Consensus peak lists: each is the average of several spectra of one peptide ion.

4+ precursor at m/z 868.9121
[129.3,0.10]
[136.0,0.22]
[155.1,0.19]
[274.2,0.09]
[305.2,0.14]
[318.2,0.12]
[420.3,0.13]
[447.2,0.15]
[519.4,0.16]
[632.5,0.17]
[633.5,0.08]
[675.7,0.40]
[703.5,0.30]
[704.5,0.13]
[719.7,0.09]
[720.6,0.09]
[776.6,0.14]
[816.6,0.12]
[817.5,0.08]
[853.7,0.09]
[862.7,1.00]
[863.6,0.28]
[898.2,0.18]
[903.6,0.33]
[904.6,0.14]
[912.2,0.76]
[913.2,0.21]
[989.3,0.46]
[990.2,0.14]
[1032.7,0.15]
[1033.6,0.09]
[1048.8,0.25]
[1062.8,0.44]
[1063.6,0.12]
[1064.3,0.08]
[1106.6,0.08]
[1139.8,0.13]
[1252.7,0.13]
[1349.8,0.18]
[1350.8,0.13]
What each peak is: 305.2 is y3 | 420.3 is y4 | 519.4 is y5 | 632.5 is y6 | 703.5 is y7 | 816.6 is y8 | 903.6 is y9 | 1032.7 is y10 | 1252.7 is y12 | 1349.8 is y13 | 675.7 is y13^2 | 776.6 is b13^2 | 862.7 is b15^2 | 912.2 is b16^2 | 989.3 is b18^2 | 1062.8 is b19^2 | 1139.8 is b21^2 | 136.0 is Imm-Y | 633.5 is y6 isotope | 704.5 is y7 isotope | 904.6 is y9 isotope | 1033.6 is y10 isotope | 1350.8 is y13 isotope
Top candidate: NC(+57.02)YGADRPFHGYLGDVPGFPGYESLAIVDGTK
Confidence: 99%
Chemical formula: C157H226N40O48S; Calculated mass: 3471.6194 Da; Matched intensity: 72%; Bond coverage: 15 of 31; Stretches of unproven order: N1-L13, G14-D15, P17-G18, G30-K32

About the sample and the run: The sample was sourced from Zea mays. For these spectra the fragmentation method was HCD. MS2 resolution: low (0.5 m/z tolerance).